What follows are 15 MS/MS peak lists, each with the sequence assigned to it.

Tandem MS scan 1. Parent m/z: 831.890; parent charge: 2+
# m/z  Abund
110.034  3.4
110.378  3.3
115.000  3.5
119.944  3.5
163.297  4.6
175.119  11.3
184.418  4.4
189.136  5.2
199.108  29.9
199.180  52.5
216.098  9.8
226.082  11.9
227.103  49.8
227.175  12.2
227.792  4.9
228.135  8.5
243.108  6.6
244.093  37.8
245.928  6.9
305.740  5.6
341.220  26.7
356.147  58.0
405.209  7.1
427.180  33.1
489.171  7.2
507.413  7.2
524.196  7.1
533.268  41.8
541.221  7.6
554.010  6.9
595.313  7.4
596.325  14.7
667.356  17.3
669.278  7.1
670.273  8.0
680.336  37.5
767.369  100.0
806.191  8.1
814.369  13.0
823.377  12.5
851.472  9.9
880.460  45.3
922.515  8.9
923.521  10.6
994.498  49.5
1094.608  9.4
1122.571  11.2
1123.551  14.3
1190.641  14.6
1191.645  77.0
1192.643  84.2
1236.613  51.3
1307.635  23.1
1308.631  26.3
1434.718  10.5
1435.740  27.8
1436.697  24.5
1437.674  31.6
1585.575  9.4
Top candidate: PEEANQNLSFGATER [0.99]
Ions assigned: {"y1": 175.119, "a2": 199.108, "b2": 227.103, "int NL": 228.135, "int NQ": 243.108, "b3": 356.147, "y3": 405.209, "b4": 427.180, "b5-NH3": 524.196, "y5": 533.268, "b5": 541.221, "b6": 669.278, "y6": 680.336, "y7": 767.369, "parent-NH3^2": 823.377, "y8": 880.460, "y9": 994.498, "y10": 1122.571, "y11": 1236.613, "y12": 1307.635, "y12 13C": 1308.631, "y13": 1436.697}

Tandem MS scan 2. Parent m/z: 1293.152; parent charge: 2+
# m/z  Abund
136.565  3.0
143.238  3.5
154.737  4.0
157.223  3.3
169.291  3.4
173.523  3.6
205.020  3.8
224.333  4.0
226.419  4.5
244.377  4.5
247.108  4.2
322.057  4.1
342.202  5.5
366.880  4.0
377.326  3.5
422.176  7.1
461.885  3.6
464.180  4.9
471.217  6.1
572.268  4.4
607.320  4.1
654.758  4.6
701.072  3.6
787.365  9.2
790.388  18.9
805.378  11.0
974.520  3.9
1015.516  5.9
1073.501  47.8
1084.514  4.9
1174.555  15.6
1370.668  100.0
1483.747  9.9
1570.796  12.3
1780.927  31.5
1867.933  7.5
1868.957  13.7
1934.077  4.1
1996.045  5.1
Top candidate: DIVM(ox)TQTPLSLPVTPGEPASISC(cam)R [0.90]
Ions assigned: {"y3": 422.176, "b7-H2O": 787.365, "y7": 790.388, "b7": 805.378, "b9": 1015.516, "y10": 1073.501, "y11": 1174.555, "y13": 1370.668, "y14": 1483.747, "y15": 1570.796, "y17": 1780.927}

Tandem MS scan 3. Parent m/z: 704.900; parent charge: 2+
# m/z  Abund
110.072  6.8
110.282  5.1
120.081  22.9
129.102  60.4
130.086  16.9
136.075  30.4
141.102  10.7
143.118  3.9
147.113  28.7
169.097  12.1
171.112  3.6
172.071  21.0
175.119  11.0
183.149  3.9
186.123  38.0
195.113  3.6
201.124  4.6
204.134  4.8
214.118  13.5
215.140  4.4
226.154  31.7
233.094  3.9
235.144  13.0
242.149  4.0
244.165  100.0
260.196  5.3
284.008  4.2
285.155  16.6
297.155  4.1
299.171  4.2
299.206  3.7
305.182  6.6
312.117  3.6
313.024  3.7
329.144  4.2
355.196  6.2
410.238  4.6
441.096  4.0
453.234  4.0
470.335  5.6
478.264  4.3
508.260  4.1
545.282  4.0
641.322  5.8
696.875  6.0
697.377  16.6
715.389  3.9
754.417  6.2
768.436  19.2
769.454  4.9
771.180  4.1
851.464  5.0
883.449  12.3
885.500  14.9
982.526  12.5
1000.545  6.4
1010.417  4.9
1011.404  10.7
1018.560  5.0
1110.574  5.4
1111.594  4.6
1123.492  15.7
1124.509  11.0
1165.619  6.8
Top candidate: KGIQVEIYSFPK [0.90]
Ions assigned: {"imm F": 120.081, "y1-H2O": 129.102, "y1-NH3": 130.086, "imm Y": 136.075, "int GI-CO": 143.118, "y1": 147.113, "b2-NH3": 169.097, "int GI": 171.112, "b2": 186.123, "y2-H2O": 226.154, "int IQ": 242.149, "y2": 244.165, "int GIQ": 299.171, "b3": 299.206, "b4-NH3": 410.238, "y4": 478.264, "y5": 641.322, "y6": 754.417, "y7": 883.449, "y8": 982.526, "b9-H2O": 1000.545, "b9": 1018.560, "y9": 1110.574, "b10": 1165.619}

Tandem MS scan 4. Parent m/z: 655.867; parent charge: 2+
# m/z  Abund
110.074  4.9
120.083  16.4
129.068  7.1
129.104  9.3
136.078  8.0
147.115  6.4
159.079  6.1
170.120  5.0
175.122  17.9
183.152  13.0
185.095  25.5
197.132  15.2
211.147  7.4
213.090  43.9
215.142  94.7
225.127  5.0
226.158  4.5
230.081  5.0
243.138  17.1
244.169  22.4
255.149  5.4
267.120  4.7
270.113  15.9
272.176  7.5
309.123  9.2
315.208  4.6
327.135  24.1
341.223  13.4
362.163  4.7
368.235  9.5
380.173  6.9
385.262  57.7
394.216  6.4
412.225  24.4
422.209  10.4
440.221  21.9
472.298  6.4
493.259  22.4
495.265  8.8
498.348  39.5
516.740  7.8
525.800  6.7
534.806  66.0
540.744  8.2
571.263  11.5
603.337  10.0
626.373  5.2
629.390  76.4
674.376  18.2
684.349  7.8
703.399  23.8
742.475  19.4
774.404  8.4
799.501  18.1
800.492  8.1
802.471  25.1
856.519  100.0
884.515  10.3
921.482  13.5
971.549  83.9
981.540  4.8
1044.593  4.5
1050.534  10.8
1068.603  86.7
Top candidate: EIPDGGLMLPLR [0.99]
Ions assigned: {"y1": 175.122, "int IP-CO": 183.152, "int PD-CO": 185.095, "int IP": 211.147, "int PD": 213.090, "a2": 215.142, "b2-H2O": 225.127, "int DGG": 230.081, "b2": 243.138, "int PDG": 270.113, "int PDGG": 327.135, "y3-NH3": 368.235, "y3": 385.262, "int PDGGL": 440.221, "y4": 498.348, "y10-H2O^2": 525.800, "y10^2": 534.806, "int PDGGLM": 571.263, "y5": 629.390, "y6": 742.475, "y7": 799.501, "y8": 856.519, "y9": 971.549, "y10": 1068.603}

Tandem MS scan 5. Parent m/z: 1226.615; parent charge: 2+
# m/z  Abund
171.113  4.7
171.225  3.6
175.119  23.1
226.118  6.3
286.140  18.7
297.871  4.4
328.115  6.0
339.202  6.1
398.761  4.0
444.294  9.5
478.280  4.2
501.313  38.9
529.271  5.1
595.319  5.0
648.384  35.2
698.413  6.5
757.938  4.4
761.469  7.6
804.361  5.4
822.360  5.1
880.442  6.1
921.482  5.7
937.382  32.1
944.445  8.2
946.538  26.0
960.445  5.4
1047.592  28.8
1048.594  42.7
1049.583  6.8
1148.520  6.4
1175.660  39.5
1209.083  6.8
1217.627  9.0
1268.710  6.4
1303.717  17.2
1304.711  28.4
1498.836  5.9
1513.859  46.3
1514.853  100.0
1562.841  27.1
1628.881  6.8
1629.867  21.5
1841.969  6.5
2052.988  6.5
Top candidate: (ac)-LDLNGGPDDPLQQTGQLFGGLVR [0.90]
Ions assigned: {"int GL": 171.113, "y1": 175.119, "int PDD": 328.115, "int PLQ": 339.202, "y4": 444.294, "y5": 501.313, "y6": 648.384, "y7": 761.469, "y9": 946.538, "y10": 1047.592, "y11": 1175.660, "parent-H2O^2": 1217.627, "y12": 1303.717, "y14": 1513.859, "y15": 1628.881}

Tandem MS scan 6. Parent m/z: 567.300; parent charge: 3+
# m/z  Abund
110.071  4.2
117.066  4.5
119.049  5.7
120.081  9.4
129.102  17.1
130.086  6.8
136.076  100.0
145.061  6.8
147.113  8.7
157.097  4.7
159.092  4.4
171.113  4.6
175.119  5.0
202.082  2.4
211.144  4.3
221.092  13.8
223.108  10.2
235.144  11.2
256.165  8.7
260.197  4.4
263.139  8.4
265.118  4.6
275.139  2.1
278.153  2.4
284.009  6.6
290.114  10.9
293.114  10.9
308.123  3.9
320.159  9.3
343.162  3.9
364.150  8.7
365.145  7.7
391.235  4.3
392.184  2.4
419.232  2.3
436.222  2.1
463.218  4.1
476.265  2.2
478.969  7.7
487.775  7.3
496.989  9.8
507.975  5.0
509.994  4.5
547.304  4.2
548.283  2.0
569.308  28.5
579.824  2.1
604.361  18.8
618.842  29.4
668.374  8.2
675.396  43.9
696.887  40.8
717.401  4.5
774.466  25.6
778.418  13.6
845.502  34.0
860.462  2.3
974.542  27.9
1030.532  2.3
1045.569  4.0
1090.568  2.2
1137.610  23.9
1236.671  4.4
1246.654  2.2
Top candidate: GSYGVVYEAVIRKTSA [0.90]
Ions assigned: {"a2": 117.066, "imm Y": 136.076, "b2": 145.061, "int GV": 157.097, "b3-H2O": 290.114, "b3": 308.123, "int YGV": 320.159, "b4": 365.145, "y9^2": 487.775, "y10^2": 569.308, "y11^2": 618.842, "y12^2": 668.374, "y6": 675.396, "y13^2": 696.887, "y7": 774.466, "y14^2": 778.418, "y8": 845.502, "y9": 974.542, "y10": 1137.610, "y11": 1236.671}

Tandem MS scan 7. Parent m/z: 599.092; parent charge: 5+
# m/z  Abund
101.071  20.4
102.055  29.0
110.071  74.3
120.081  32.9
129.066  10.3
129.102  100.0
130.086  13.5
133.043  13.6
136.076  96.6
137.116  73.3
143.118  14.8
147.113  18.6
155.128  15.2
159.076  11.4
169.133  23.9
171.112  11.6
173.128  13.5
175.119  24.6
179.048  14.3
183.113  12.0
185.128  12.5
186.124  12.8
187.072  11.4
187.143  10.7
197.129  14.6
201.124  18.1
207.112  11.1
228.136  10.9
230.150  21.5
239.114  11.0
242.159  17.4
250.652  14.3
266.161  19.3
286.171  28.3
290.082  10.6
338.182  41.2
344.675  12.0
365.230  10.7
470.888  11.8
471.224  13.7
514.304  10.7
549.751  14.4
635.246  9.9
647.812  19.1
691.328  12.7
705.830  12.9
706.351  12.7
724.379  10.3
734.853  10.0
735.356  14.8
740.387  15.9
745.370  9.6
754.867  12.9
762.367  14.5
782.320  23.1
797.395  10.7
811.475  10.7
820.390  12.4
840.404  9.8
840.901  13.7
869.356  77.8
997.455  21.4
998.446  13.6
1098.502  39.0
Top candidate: HKVYAC(cam)EVTHQGLSSPVTKSFNRGEC(cam) [0.90]
Ions assigned: {"imm Q": 101.071, "imm E": 102.055, "imm H": 110.071, "imm F": 120.081, "imm C(cam)": 133.043, "imm Y": 136.076, "int GL-CO": 143.118, "int GE-CO": 159.076, "int PV-CO": 169.133, "int GL": 171.112, "int VT-CO": 173.128, "y1": 179.048, "int VT-H2O": 183.113, "int GE": 187.072, "int PV": 197.129, "int VT": 201.124, "int TK": 230.150, "int TH": 239.114, "b2": 266.161, "y2-H2O": 290.082, "int VTH": 338.182, "b3": 365.230, "b12^3": 470.888, "b12^3 13C": 471.224, "y9^2": 549.751, "y5": 635.246, "y11^2": 647.812, "y12^2": 691.328, "b12^2": 705.830, "y13^2": 734.853, "y13^2 13C": 735.356, "b13^2": 762.367, "y6": 782.320, "b15-H2O^2": 840.404, "b15-NH3^2": 840.901, "y7": 869.356, "y8": 997.455, "y9": 1098.502}

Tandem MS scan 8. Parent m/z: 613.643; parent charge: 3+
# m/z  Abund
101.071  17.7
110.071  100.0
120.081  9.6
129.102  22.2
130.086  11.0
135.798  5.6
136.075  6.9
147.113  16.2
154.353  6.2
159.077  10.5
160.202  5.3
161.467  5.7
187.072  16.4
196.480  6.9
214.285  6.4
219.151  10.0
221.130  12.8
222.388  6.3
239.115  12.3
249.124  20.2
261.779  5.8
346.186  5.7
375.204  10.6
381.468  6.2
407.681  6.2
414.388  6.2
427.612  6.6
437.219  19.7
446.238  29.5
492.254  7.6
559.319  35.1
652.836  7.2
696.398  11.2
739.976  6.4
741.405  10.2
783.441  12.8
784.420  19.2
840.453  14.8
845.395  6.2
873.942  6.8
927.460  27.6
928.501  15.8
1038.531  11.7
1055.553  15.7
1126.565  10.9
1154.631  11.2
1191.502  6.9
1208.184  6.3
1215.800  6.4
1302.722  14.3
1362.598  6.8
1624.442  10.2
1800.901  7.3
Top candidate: N(deam)AIHTFVQSGSHLAARE [0.90]
Ions assigned: {"imm Q": 101.071, "imm H": 110.071, "imm F": 120.081, "a2": 159.077, "b2": 187.072, "y3": 375.204, "b4": 437.219, "y4": 446.238, "y5": 559.319, "y9": 927.460}

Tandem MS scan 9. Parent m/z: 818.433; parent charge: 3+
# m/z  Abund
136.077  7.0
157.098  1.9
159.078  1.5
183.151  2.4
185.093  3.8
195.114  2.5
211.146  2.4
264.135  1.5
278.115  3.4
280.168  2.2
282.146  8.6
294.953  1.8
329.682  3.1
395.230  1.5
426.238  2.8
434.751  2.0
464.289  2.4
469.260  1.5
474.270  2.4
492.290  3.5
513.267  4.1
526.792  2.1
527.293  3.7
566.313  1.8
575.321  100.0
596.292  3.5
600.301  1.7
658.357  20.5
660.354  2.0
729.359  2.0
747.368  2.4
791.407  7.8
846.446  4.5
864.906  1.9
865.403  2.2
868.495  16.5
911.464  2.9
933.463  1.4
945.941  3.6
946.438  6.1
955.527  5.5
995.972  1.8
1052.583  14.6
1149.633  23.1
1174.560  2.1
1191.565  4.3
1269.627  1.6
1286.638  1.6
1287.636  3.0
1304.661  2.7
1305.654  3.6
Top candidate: SPSLQSFVSSNGLPPSPIPSPTTR [0.99]
Ions assigned: {"a2": 157.098, "int LP-CO": 183.151, "b2": 185.093, "int PP": 195.114, "int LP": 211.146, "int PPS-H2O": 264.135, "int PPS": 282.146, "y6^2": 329.682, "int LPPS": 395.230, "y8-NH3^2": 426.238, "y8^2": 434.751, "y9-H2O^2": 469.260, "y4": 474.270, "b5": 513.267, "y10^2": 526.792, "y11-H2O^2": 566.313, "y11^2": 575.321, "b6": 600.301, "y6": 658.357, "b7-H2O": 729.359, "b7": 747.368, "b8": 846.446, "y8": 868.495, "b9": 933.463, "y9": 955.527, "y10": 1052.583, "y11": 1149.633, "b12": 1191.565, "b13-H2O": 1286.638, "b13-NH3": 1287.636, "b13": 1304.661, "b13 13C": 1305.654}

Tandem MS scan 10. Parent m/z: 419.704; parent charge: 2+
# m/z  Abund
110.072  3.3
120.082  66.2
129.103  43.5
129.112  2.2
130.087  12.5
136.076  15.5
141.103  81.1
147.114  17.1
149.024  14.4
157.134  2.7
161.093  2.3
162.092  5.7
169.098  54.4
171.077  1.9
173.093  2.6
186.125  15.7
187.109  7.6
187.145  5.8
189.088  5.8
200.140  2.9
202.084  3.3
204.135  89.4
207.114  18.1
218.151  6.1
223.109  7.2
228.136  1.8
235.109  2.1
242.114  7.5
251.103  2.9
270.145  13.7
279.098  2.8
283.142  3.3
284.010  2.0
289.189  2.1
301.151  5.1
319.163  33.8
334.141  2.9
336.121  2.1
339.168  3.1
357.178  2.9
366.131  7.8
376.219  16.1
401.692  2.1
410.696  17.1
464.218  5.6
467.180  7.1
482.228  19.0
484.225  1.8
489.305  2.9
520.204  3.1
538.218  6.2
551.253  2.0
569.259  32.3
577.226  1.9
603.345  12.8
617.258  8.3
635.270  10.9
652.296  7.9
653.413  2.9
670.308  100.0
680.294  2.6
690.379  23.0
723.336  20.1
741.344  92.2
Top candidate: PATSYDGK [0.99]
Ions assigned: {"y1-H2O": 129.103, "y1-NH3": 130.087, "imm Y": 136.076, "a2": 141.103, "y1": 147.114, "int TS-CO": 161.093, "b2": 169.098, "int TS-H2O": 171.077, "int AT": 173.093, "y2-H2O": 186.125, "y2-NH3": 187.109, "int TS": 189.088, "y2": 204.135, "int SY-CO": 223.109, "int SY": 251.103, "b3": 270.145, "int YD": 279.098, "y3-H2O": 301.151, "y3": 319.163, "int YDG": 336.121, "b4-H2O": 339.168, "b4": 357.178, "int SYD": 366.131, "parent-H2O^2": 410.696, "y4-H2O": 464.218, "int TSYD": 467.180, "y4": 482.228, "y5-H2O": 551.253, "y5": 569.259, "b6-H2O": 617.258, "b6": 635.270, "y6-H2O": 652.296, "y6": 670.308, "y7-H2O": 723.336, "y7": 741.344}

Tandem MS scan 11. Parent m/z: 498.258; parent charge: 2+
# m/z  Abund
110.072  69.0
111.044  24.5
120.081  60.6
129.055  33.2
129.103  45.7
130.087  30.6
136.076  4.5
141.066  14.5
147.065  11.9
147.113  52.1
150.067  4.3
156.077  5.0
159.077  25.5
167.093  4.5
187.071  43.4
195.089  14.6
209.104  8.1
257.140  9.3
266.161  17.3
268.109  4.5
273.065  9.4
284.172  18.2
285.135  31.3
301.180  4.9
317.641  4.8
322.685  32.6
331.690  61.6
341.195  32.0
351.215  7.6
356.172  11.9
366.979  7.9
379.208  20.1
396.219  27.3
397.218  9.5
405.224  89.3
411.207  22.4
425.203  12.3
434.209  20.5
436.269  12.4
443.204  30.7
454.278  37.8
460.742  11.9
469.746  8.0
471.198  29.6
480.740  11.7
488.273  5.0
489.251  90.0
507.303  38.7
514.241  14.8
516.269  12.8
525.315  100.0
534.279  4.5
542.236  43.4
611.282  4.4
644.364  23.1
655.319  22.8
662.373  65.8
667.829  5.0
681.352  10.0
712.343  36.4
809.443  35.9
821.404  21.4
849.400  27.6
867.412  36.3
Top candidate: GEFHALGHK [0.99]
Ions assigned: {"imm H": 110.072, "imm F": 120.081, "y1-H2O": 129.103, "y1-NH3": 130.087, "y1": 147.113, "a2": 159.077, "int GH-CO": 167.093, "b2": 187.071, "int GH": 195.089, "int HA": 209.104, "int FH-CO": 257.140, "y2-H2O": 266.161, "y2": 284.172, "int FH": 285.135, "y6^2": 331.690, "y3": 341.195, "int FHA": 356.172, "int HALG": 379.208, "y7^2": 405.224, "b8^2": 425.203, "y4-H2O": 436.269, "a4": 443.204, "y4": 454.278, "y8-H2O^2": 460.742, "y8^2": 469.746, "b4": 471.198, "parent-H2O^2": 489.251, "a5": 514.241, "y5": 525.315, "b5": 542.236, "b6": 655.319, "y6": 662.373, "b7": 712.343, "y7": 809.443, "a8": 821.404, "b8": 849.400}

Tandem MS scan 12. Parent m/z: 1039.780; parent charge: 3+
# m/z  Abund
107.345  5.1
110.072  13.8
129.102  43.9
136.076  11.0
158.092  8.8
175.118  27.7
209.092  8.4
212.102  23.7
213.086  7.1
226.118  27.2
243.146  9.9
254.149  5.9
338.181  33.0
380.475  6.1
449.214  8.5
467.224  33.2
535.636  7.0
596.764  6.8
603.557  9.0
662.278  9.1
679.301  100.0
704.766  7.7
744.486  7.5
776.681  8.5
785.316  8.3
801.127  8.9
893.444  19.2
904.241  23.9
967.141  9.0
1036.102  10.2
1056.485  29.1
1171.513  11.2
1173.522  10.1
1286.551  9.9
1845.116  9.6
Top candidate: PNKDTSENADGQSDENKDDYTIPDEYR isolated at M+1 [0.90]
Ions assigned: {"imm Y": 136.076, "y1-NH3": 158.092, "y1": 175.118, "b2": 212.102, "int PD": 213.086, "int NK": 243.146, "y2": 338.181, "y3-H2O": 449.214, "y3": 467.224, "y5-NH3": 662.278, "y5": 679.301, "y8": 1056.485, "y9": 1171.513, "y10": 1286.551}

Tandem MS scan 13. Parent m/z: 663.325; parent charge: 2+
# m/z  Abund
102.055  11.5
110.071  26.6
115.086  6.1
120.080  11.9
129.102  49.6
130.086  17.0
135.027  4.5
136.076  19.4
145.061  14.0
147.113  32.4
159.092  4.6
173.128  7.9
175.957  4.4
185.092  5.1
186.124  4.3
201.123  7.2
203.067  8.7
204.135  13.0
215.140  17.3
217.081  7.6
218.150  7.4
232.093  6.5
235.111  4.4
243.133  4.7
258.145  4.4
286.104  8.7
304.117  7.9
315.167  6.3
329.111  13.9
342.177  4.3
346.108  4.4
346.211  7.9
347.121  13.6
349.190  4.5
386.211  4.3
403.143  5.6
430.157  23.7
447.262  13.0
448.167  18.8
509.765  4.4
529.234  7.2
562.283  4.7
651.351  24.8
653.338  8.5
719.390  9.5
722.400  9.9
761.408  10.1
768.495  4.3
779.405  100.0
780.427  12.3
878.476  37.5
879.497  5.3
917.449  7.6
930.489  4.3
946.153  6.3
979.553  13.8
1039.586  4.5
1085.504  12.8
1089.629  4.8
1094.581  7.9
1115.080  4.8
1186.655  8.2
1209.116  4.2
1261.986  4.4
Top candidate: SGSDTVGAGFTQAK [0.90]
Ions assigned: {"imm F": 120.080, "y1-H2O": 129.102, "y1-NH3": 130.086, "b2": 145.061, "y1": 147.113, "y2-NH3": 201.123, "int SD": 203.067, "int DT": 217.081, "y2": 218.150, "b3": 232.093, "int TVG": 258.145, "int SDT-H2O": 286.104, "int SDT": 304.117, "b4-H2O": 329.111, "y3": 346.211, "b4": 347.121, "b5-H2O": 430.157, "y4": 447.262, "b5": 448.167, "b6-H2O": 529.234, "y6": 651.351, "y8-H2O": 761.408, "y8": 779.405, "y9": 878.476}

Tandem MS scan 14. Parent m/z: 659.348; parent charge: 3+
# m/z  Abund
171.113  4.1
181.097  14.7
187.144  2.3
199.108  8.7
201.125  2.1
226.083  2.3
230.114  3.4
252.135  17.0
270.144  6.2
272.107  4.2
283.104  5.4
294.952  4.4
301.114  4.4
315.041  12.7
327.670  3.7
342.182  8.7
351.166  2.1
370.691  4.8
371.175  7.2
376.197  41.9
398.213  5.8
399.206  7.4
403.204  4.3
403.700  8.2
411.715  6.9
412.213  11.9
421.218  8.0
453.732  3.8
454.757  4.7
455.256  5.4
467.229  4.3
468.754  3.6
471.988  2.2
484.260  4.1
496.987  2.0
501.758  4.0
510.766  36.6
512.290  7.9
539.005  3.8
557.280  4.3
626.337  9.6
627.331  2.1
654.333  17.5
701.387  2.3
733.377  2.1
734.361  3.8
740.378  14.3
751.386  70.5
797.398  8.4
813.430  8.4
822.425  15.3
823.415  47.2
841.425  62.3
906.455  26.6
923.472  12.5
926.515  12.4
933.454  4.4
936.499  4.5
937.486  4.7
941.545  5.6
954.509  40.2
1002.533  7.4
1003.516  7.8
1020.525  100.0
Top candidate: MAVVLNGGTIPTAPPSHTGR [0.90]
Ions assigned: {"int AV": 171.113, "int PT-H2O": 181.097, "int PT": 199.108, "int PTA-H2O": 252.135, "int PTA": 270.144, "y6^2": 327.670, "y7^2": 376.197, "y8-NH3^2": 403.204, "y8^2": 411.715, "y10-H2O^2": 501.758, "y10^2": 510.766, "y5": 557.280, "y6": 654.333, "y7-H2O": 733.377, "y7-NH3": 734.361, "y7": 751.386, "b17-H2O^2": 813.430, "y8": 822.425, "y9": 923.472, "y10": 1020.525}

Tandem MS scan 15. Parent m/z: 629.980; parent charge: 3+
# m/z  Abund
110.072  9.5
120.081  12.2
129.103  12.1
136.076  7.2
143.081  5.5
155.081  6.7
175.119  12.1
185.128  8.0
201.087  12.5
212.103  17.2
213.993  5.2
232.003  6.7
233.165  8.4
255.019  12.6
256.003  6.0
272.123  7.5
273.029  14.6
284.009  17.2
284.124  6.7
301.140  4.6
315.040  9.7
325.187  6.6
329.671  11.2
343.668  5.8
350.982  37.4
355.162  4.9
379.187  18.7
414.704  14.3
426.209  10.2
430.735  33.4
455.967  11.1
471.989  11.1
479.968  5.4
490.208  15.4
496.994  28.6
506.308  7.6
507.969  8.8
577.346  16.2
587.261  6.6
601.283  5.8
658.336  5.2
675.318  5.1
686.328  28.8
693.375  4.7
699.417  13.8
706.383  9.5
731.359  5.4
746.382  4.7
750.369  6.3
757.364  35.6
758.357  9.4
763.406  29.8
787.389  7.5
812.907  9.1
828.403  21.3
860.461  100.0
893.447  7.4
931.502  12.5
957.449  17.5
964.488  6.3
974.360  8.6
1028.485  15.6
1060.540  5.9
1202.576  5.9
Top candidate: RAM(ox)DPVAAEAPGEAFLAR [0.90]
Ions assigned: {"imm F": 120.081, "int AA": 143.081, "int PG": 155.081, "y1": 175.119, "int LA": 185.128, "int AE": 201.087, "int AAE": 272.123, "int PGE": 284.124, "b6^2": 343.668, "int EAPG": 355.162, "b7^2": 379.187, "b8^2": 414.704, "b4-CH4SO": 426.209, "y8^2": 430.735, "b4": 490.208, "y4": 506.308, "y5": 577.346, "b5": 587.261, "a6": 658.336, "b6": 686.328, "y6": 706.383, "y7-NH3": 746.382, "b7": 757.364, "y7": 763.406, "b8": 828.403, "y8": 860.461, "b9-CH4SO": 893.447, "y9": 931.502, "b9": 957.449, "b10-CH4SO": 964.488, "b10": 1028.485, "y10": 1060.540}

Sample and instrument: Sample: Homo sapiens. The experiment used HCD for fragmentation.